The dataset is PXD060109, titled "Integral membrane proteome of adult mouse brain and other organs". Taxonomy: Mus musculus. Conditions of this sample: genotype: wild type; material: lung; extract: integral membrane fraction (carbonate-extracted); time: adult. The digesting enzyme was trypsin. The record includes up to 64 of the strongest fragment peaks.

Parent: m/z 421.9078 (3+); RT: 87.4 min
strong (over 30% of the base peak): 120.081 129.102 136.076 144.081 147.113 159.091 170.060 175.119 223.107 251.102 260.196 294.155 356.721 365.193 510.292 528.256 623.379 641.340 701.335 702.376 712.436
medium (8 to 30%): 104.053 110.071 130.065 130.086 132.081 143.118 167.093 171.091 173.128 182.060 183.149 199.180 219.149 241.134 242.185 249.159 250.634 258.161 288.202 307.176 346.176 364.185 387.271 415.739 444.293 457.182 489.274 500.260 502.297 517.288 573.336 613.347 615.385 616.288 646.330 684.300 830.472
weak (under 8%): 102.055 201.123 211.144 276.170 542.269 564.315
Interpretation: VH(cam)AYIISYLK
Confidence: 50%
Other contenders: (cam)-VHAYIISYLK 25%
Positional isomers that this scan does not fully resolve.
Ions assigned under the best match: 110.071 [imm(H)], 129.102 [y1-H2O], 130.086 [y1-NH3], 136.076 [imm(Y)], 147.113 [y1], 242.185 [y2-H2O], 260.196 [y2], 294.155 [b2], 346.176 [internal ISY-H2O], 364.185 [internal ISY], 365.193 [b3], 500.260 [a4], 510.292 [y4], 528.256 [b4], 542.269 [internal H(cam)AYI], 613.347 [a5], 623.379 [y5], 641.340 [b5]